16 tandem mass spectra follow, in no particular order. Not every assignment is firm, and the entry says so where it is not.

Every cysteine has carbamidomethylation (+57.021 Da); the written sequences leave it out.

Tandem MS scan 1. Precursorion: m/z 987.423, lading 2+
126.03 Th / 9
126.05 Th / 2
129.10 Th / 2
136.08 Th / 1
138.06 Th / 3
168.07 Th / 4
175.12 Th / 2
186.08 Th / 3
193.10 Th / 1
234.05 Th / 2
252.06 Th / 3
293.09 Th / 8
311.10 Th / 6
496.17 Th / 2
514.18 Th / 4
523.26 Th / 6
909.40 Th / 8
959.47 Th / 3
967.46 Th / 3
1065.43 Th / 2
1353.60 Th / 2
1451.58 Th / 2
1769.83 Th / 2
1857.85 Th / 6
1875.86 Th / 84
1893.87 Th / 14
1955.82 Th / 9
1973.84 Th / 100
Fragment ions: y(1) 175.12, y(4) 523.26, y(8) 909.40, b(8) 1065.43, b(12) 1451.58, b(8)-98 967.46, b(12)-98 1353.60, prec 1973.84, Y immonium 136.08
Interpretation: (pyro)-QPELYQRS(ph)PSSDQGYR
Assignment confidence: uncertain

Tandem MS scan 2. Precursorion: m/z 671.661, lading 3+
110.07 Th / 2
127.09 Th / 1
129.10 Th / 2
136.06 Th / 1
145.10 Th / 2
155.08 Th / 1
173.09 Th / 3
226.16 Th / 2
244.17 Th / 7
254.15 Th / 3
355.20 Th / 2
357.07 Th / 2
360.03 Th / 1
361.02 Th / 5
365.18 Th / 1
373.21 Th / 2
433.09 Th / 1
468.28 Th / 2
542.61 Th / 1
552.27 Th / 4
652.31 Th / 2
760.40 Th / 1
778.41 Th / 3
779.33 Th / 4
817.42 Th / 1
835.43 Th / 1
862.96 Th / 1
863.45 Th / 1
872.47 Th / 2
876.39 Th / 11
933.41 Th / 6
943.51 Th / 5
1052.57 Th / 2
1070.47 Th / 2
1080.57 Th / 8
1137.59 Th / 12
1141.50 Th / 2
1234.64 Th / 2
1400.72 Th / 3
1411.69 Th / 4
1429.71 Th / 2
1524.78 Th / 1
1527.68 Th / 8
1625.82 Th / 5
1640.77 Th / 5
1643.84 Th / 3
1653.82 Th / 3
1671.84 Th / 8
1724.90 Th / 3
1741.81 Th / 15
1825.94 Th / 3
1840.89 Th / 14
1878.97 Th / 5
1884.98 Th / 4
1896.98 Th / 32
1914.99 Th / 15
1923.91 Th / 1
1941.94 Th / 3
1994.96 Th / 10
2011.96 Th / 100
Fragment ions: y(2) 244.17, y(7) 779.33, y(8) 876.39, y(9) 933.41, y(10) 1070.47, y(11) 1141.50, y(14) 1527.68, y(15) 1640.77, y(16) 1741.81, y(17) 1840.89, y(18) 1941.94, b(2) 173.09, b(4) 373.21, b(8) 872.47, b(9) 943.51, b(10) 1080.57, b(11) 1137.59, b(12) 1234.64, y(1)-18 129.10, y(2)-18 226.16, y(8)-98 778.41, y(9)-98 835.43, y(14)-98 1429.71, y(16)-98 1643.84, y(18)-18 1923.91, b(2)-18 155.08, b(3)-18 254.15, b(4)-18 355.20, b(5)-18 468.28, b(14)-18 1400.72, b(17)-98 1671.84, a(2) 145.10, a(10) 1052.57, H immonium 110.07
Interpretation: ATVTIKEEAHGPPSPSS(ph)PK
Assignment confidence: uncertain
Other contenders: ATVTIKEEAHGPPS(ph)PSSPK - uncertain; ATVTIKEEAHGPPSPS(ph)SPK - outside chance
The doubt is over which residue is modified.

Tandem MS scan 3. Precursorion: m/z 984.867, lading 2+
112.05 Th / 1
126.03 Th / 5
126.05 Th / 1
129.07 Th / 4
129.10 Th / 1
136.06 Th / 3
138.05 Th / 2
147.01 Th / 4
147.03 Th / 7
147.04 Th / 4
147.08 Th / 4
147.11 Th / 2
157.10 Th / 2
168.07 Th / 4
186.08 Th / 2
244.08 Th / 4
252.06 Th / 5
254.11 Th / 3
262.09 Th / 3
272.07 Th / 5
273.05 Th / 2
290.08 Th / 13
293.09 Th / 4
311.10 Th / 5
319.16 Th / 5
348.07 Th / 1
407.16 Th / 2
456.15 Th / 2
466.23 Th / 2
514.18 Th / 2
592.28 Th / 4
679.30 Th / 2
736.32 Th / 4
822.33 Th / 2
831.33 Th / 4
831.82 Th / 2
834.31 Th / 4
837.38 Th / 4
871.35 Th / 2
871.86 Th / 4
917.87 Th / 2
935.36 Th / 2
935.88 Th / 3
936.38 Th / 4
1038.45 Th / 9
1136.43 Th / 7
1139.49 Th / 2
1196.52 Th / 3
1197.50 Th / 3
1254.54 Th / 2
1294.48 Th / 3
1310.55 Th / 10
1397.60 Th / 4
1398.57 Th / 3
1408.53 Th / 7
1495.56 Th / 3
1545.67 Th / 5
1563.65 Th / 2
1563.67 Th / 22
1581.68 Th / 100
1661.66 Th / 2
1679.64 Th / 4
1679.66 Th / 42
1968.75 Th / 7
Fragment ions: y(1) 147.11, y(3) 319.16, y(4) 466.23, y(8) 834.31, y(9) 935.36, y(12) 1136.43, y(14) 1294.48, y(16) 1408.53, y(17) 1495.56, y(19) 1679.66, b(2) 290.08, y(1)-18 129.10, y(6)-98 592.28, y(7)-98 679.30, y(8)-98 736.32, y(9)-98 837.38, y(12)-98 1038.45, y(13)-98 1139.49, y(14)-98 1196.52, y(16)-98 1310.55, y(17)-98 1397.60, y(19)-98 1581.68, y(19)-18 1661.66, y(19)-18^2+ 831.33, y(19)-17^2+ 831.82, y(20)-98^2+ 871.35, b(2)-18 272.07, b(4)-18 456.15, a(2) 262.09, prec-98^2+ 935.88
Interpretation: ECPSSGGGTGGSTGSGS(ph)FGDK
Assignment confidence: favoured
Other contenders: ECPSSGGGTGGSTGS(ph)GSFGDK - outside chance
The doubt is over which residue is modified.
Species: Exaiptasia diaphana

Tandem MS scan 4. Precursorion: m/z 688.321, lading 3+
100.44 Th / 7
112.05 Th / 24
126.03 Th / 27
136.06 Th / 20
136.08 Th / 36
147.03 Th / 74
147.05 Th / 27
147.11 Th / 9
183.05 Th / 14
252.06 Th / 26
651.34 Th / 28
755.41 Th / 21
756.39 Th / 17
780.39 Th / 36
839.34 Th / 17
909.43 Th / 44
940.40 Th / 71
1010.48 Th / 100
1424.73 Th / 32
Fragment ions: y(5) 651.34, y(6) 780.39, y(7) 909.43, y(8) 1010.48, b(8) 940.40, Y immonium 136.08
Interpretation: ARS(ph)PVDAYITEEEIFSR
Assignment confidence: favoured
Other contenders: ARSPVDAY(ph)ITEEEIFSR - outside chance
The doubt is over which residue is modified.
Species: Exaiptasia diaphana

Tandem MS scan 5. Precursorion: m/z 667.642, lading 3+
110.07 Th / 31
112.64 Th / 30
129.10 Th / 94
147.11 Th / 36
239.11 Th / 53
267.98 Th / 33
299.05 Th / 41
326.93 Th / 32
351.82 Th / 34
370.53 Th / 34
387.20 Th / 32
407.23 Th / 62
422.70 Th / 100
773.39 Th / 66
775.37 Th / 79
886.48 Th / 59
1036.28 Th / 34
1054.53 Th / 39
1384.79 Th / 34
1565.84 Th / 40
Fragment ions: y(1) 147.11, y(3) 407.23, y(6) 773.39, y(6)^2+ 387.20, y(7) 886.48, y(1)-18 129.10, H immonium 110.07
Interpretation: KNS(ph)FSENEVITHQPYK
Assignment confidence: uncertain
Other contenders: KNSFS(ph)ENEVITHQPYK - uncertain
The doubt is over which residue is modified.

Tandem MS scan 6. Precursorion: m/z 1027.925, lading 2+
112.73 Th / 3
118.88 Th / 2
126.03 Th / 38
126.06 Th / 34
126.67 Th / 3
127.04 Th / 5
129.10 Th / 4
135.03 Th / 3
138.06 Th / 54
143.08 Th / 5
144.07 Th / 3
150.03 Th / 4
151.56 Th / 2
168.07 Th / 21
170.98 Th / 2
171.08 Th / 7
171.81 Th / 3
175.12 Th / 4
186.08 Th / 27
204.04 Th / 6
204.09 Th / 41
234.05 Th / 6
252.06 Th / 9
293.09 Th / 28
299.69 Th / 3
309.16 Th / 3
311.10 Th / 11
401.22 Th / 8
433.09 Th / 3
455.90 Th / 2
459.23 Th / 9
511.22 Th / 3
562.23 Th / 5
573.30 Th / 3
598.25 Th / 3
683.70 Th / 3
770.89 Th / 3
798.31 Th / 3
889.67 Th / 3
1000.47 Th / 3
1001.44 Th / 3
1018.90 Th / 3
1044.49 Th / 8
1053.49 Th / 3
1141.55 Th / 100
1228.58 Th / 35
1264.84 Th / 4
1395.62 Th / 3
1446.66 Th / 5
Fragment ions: y(1) 175.12, y(3) 401.22, y(5) 573.30, y(10) 1044.49, y(11) 1141.55, y(12) 1228.58, y(14) 1446.66, b(3)-98 309.16, b(5)-98 511.22, b(6)-98 598.25
Interpretation: (pyro)-QKS(ph)SDSMSPPSSAEATPER
Assignment confidence: favoured
Other contenders: (pyro)-QKSS(ph)DSMSPPSSAEATPER - outside chance
The doubt is over which residue is modified.

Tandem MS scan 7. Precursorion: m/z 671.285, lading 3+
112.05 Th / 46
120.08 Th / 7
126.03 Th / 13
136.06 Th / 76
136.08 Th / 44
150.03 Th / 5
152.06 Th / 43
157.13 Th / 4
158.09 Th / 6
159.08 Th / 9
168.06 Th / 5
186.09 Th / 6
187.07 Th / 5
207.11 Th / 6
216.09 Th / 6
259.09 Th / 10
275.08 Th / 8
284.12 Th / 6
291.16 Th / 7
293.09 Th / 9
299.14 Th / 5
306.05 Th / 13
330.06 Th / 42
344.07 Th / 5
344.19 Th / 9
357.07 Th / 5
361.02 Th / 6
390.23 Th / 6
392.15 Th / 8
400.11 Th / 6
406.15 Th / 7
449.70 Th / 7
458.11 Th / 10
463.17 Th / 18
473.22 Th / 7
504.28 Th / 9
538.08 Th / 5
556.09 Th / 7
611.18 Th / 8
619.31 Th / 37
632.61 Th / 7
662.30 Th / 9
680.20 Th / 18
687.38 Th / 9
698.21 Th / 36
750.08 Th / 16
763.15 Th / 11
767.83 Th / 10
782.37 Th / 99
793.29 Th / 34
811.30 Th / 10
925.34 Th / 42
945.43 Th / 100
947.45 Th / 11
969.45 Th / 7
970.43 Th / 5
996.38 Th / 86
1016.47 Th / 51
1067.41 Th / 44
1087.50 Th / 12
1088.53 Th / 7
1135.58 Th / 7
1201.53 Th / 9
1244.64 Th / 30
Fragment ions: y(3) 291.16, y(4) 390.23, y(5) 504.28, y(6) 619.31, y(7) 782.37, y(8) 945.43, y(8)^2+ 473.22, y(9) 1016.47, y(10) 1087.50, y(11) 1201.53, b(5) 611.18, b(6) 698.21, b(7) 811.30, b(7)^2+ 406.15, b(8) 925.34, b(8)^2+ 463.17, b(9) 996.38, b(10) 1067.41, b(6)-18 680.20, b(7)-18 793.29, b(9)-98^2+ 449.70, NA-28 internal 158.09, NA internal 186.09, Y immonium 136.08
Interpretation: RGS(ph)DDSINAAYYDNVGSK
Assignment confidence: secure
Explained intensity: 58%; Species: Exaiptasia diaphana

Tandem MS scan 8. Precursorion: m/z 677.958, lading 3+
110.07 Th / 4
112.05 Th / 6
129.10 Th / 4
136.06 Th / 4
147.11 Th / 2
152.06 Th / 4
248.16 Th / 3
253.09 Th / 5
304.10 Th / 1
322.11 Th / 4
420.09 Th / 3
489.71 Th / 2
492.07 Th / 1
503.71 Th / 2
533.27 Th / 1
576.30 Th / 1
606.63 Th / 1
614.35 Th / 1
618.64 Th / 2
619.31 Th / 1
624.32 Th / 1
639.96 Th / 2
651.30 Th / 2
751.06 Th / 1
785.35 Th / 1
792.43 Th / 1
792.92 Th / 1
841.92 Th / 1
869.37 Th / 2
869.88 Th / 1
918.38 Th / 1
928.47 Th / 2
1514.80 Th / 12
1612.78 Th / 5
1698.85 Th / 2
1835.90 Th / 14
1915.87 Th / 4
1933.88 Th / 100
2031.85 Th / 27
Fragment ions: y(1) 147.11, y(2) 248.16, y(8) 928.47, y(9)^2+ 533.27, y(14) 1612.78, b(2) 253.09, b(3) 420.09, y(1)-18 129.10, y(11)-98^2+ 624.32, y(14)-98 1514.80, b(3)-98 322.11, b(9)-98^2+ 503.71, prec 2031.85, H immonium 110.07
Interpretation: HDS(ph)PAVS(ph)LHEEHVSVTK
Assignment confidence: probable
Explained intensity: 32%; Species: Exaiptasia diaphana

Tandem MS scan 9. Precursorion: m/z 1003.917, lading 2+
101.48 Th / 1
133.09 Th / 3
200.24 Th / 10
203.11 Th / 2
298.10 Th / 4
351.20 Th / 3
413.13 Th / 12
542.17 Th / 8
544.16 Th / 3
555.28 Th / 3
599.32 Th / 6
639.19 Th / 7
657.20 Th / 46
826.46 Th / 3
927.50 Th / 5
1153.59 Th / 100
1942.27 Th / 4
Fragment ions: y(3) 351.20, y(5) 599.32, y(8) 826.46, y(9) 927.50, y(11) 1153.59, b(3)-98 298.10, b(4)-98 413.13, b(5)-98 542.17, b(6)-98 657.20, PETGAV internal 555.28
Interpretation: (ac)-AS(ph)DDEDVPETGAVFTFGK
Assignment confidence: secure
Explained intensity: 86%; Species: Exaiptasia diaphana

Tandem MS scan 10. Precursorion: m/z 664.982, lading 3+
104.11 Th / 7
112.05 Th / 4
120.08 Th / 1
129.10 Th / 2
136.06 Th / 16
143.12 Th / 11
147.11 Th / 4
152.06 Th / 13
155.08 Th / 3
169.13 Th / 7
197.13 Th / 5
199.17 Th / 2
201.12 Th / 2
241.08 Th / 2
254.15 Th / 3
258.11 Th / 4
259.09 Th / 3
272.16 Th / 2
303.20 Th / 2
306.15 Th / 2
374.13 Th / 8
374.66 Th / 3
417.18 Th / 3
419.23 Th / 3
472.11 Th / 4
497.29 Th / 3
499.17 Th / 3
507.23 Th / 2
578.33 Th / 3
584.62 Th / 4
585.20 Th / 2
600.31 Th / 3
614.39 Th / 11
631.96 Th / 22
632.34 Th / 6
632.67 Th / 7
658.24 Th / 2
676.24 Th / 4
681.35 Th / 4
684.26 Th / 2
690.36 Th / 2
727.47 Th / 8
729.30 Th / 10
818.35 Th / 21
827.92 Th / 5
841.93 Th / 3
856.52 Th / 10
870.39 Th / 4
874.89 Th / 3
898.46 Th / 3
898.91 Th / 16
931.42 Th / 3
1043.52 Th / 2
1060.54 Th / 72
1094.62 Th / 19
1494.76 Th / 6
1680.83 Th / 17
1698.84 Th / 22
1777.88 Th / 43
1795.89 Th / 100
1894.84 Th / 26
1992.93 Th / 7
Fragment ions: y(1) 147.11, y(3) 303.20, y(6) 614.39, y(7) 727.47, y(8) 856.52, y(9)^2+ 497.29, y(10) 1094.62, y(15)^2+ 870.39, y(16)^2+ 898.91, y(17)^3+ 631.96, b(2) 197.13, b(3) 254.15, y(1)-18 129.10, y(13)-98^2+ 690.36, y(14)-98 1494.76, y(16)-98 1698.84, y(17)-98 1795.89, a(2) 169.13, prec 1992.93, TIG internal 272.16, PGFD internal 417.18, F immonium 120.08
Interpretation: VPGFDT(ph)SDTHELPTIGVK
Assignment confidence: uncertain
Other contenders: VPGFDTS(ph)DTHELPTIGVK - uncertain
The doubt is over which residue is modified.
Species: Exaiptasia diaphana

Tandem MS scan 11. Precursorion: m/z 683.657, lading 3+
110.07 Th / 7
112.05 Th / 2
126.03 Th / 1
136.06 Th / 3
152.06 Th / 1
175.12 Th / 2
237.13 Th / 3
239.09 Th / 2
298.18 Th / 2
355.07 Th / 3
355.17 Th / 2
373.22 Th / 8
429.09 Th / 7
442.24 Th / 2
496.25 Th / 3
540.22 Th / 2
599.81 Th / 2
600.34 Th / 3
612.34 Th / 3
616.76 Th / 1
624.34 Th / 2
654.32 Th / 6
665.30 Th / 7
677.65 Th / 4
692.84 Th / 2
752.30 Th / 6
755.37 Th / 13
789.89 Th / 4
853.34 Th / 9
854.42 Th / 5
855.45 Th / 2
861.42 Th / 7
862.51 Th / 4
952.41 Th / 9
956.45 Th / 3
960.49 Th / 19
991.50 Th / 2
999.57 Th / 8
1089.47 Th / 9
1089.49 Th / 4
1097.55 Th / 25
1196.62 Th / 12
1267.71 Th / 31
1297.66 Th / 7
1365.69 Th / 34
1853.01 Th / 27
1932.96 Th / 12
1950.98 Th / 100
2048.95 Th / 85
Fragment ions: y(1) 175.12, y(3) 373.22, y(4) 540.22, y(6) 752.30, y(7) 853.34, y(8) 952.41, y(9) 1089.47, y(12)^2+ 692.84, b(5) 665.30, b(7) 861.42, b(8) 960.49, b(9) 1097.55, b(10) 1196.62, b(11) 1297.66, b(13)^2+ 755.37, y(4)-98 442.24, y(6)-98 654.32, y(9)-98 991.50, y(9)-98^2+ 496.25, b(3)-98 355.17, b(8)-98 862.51, b(9)-98 999.57, b(11)-98^2+ 600.34, b(14)-98^2+ 789.89, prec-18^3+ 677.65, prec 2048.95, VTP internal 298.18, H immonium 110.07
Interpretation: RES(ph)IVPVVHVTPDS(ph)PTR
Assignment confidence: secure
Explained intensity: 52%; Species: Exaiptasia diaphana

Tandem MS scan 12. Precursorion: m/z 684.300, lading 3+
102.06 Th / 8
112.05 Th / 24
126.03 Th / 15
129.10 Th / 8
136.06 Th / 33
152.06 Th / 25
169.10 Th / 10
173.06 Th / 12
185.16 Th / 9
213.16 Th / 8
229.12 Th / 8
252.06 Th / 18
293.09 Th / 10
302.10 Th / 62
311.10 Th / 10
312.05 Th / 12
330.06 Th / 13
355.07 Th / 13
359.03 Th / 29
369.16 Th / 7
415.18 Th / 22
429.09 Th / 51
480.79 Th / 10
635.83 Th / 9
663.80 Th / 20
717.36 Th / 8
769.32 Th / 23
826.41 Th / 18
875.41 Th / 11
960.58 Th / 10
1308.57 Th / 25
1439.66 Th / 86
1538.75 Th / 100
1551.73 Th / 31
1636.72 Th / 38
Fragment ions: y(12)^2+ 769.32, y(13) 1636.72, y(14)^2+ 875.41, b(2) 173.06, b(3) 302.10, b(4) 415.18, y(1)-18 129.10, y(11)-98^2+ 663.80, y(12)-98 1439.66, y(13)-98 1538.75, y(14)-98^2+ 826.41, IV-28 internal 185.16, IV internal 213.16, E immonium 102.06
Interpretation: DGEIVLES(ph)DEEHDDKIK
Assignment confidence: probable
Explained intensity: 53%; Species: Exaiptasia diaphana

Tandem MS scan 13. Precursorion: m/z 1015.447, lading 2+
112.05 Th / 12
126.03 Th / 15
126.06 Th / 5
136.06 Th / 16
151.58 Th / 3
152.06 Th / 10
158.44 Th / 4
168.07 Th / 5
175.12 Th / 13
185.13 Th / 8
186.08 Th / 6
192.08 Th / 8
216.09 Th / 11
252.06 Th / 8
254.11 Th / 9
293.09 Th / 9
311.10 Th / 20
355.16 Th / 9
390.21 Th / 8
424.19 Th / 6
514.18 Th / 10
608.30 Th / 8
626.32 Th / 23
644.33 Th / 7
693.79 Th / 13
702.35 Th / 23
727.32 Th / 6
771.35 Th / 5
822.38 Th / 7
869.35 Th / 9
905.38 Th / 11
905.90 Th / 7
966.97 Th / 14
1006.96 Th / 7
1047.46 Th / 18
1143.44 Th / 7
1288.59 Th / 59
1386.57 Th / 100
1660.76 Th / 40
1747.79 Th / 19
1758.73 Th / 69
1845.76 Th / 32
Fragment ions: y(1) 175.12, y(4) 390.21, y(7) 702.35, y(8) 869.35, y(12) 1386.57, y(12)^2+ 693.79, y(16) 1758.73, y(17) 1845.76, b(2) 185.13, b(7) 644.33, y(10)-17 1143.44, y(12)-98 1288.59, y(16)-98 1660.76, y(17)-98 1747.79, b(7)-18 626.32, PEQ internal 355.16
Interpretation: IASPSSTPEQYS(ph)PTNSGAR
Assignment confidence: probable
Explained intensity: 65%; Species: Exaiptasia diaphana

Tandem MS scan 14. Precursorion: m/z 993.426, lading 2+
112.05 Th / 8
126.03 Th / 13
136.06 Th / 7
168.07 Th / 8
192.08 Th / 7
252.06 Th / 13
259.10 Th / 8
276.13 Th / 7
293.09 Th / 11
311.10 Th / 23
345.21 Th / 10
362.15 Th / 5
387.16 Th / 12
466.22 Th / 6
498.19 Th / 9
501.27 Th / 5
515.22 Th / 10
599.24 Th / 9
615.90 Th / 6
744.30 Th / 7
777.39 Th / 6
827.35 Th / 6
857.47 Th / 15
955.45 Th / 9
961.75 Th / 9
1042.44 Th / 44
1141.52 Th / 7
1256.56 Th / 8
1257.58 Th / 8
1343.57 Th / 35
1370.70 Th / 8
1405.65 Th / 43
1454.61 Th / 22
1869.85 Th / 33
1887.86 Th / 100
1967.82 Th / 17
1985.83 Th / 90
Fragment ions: y(3) 345.21, y(5) 599.24, y(7) 827.35, y(9) 1042.44, y(10) 1141.52, y(12) 1343.57, b(3) 259.10, b(4) 387.16, b(5) 515.22, y(5)-98 501.27, y(13)-17 1454.61, b(5)-17 498.19, prec 1985.83
Interpretation: SGNQQQSDVSQDISS(ph)PTK
Assignment confidence: favoured
Other contenders: SGNQQQSDVSQDIS(ph)SPTK - outside chance
The doubt is over which residue is modified.
Species: Exaiptasia diaphana

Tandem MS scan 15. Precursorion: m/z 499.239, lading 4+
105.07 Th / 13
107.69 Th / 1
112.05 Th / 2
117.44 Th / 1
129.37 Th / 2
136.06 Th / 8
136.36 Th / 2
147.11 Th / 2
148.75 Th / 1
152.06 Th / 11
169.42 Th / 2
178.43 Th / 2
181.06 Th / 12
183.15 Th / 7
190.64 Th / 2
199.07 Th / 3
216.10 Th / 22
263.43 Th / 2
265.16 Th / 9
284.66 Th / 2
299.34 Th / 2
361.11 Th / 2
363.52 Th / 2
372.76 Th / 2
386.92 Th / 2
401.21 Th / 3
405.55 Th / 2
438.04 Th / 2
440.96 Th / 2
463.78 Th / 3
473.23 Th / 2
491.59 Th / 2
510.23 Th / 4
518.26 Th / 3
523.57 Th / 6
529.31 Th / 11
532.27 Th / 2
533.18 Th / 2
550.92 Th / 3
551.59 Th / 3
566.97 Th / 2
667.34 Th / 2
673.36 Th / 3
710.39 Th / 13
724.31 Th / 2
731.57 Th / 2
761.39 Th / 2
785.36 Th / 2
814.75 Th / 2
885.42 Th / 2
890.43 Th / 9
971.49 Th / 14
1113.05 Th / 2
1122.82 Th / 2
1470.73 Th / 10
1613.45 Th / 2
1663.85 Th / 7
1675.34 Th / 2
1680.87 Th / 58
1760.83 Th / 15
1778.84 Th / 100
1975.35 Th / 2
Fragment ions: y(1) 147.11, y(4) 529.31, y(4)^2+ 265.16, y(6) 673.36, y(9) 971.49, y(13)^3+ 523.57, y(15) 1778.84, b(2) 216.10, y(12)-98^2+ 667.34, y(13)-98 1470.73, y(15)-98 1680.87, y(15)-18 1760.83, b(2)-17 199.07, b(13)-18^2+ 724.31
Interpretation: SQPIHRHS(ph)PNSGSPERK
Assignment confidence: probable
Explained intensity: 61%; Species: Exaiptasia diaphana

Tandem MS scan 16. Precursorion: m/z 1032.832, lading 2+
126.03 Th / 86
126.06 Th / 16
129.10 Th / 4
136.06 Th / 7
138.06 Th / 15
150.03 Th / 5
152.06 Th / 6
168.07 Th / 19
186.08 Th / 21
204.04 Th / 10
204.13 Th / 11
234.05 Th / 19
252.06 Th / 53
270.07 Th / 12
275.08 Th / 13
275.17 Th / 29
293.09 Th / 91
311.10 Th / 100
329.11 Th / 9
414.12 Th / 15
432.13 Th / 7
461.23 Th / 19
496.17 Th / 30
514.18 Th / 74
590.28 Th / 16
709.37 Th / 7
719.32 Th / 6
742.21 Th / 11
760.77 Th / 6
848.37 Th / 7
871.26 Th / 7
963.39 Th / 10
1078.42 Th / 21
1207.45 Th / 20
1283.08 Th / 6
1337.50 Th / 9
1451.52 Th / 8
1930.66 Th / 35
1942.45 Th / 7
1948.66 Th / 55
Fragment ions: y(2) 204.13, y(3) 275.17, y(5) 461.23, y(6) 590.28, y(7) 719.32, y(8) 848.37, y(9) 963.39, y(10) 1078.42, y(11) 1207.45, y(13) 1451.52, y(1)-18 129.10, y(14)-98^2+ 760.77
Interpretation: DDDTS(ph)DEEDDEEEGEAGK
Assignment confidence: favoured
Other contenders: DDDT(ph)SDEEDDEEEGEAGK - outside chance
The doubt is over which residue is modified.

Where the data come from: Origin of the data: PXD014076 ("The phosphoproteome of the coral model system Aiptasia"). The material is from Exaiptasia diaphana. Phosphoproteomics of the sea anemone Aiptasia comparing aposymbiotic (symbiont-free) and symbiotic anemones. Urea lysis, FASP trypsin/Lys-C digestion, high pH reversed-phase fractionation, TiO2 phosphopeptide enrichment, nanoLC on C18 with Q Exactive HF (DDA) or Orbitrap Fusion Lumos (DIA). enzyme=trypsin. Where isotope peaks gave a fragment's charge, it was converted to its singly charged m/z.